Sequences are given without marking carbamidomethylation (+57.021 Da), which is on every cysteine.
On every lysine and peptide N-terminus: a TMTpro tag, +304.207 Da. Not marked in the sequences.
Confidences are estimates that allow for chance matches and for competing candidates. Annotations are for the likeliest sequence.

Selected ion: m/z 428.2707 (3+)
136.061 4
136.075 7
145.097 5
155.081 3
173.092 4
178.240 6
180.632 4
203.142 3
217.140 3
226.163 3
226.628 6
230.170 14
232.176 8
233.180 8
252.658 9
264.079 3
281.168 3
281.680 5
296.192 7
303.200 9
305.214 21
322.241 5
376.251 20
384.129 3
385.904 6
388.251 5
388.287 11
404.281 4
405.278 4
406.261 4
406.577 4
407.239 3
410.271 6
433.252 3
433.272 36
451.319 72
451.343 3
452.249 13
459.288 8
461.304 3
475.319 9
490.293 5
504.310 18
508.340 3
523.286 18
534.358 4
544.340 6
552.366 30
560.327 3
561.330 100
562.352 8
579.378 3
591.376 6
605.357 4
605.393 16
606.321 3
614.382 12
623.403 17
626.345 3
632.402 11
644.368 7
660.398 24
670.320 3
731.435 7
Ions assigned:
451.319  y(1) +K
226.163  y(1)²⁺
552.366  y(2) +T
623.403  y(3) +A
433.272  b(1) +Q
504.310  b(2) +A
561.330  b(3) +G
660.398  b(4) +V
731.435  b(5) +A
534.358  y(2)-H2O
605.393  y(3)-H2O
303.200  y(3)-H2O²⁺
405.278  a(1)
632.402  a(4)
145.097  internal AT-CO
155.081  internal AT-H2O
173.092  internal AT
305.214  whole tag
Potential peptides:
#1 QAGVATK [high]
Elemental formula: C44[13C]14H101N11[15N]4O16; Theoretical neutral mass: 1281.7902 Da; Precursor mass error: +0.1 ppm; Cleavages seen: 6 of 6; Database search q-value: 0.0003; Taxon: Homo sapiens; Measured neutral mass: 1281.790 Da; Order not shown by the fragments: none

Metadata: Species sampled: Homo sapiens. The sample: strain: GSC456; material: glioblastoma stem cells; health: glioblastoma; fraction: 04. The enzyme used for digestion was trypsin. Instrument: Orbitrap Fusion Lumos, HCD.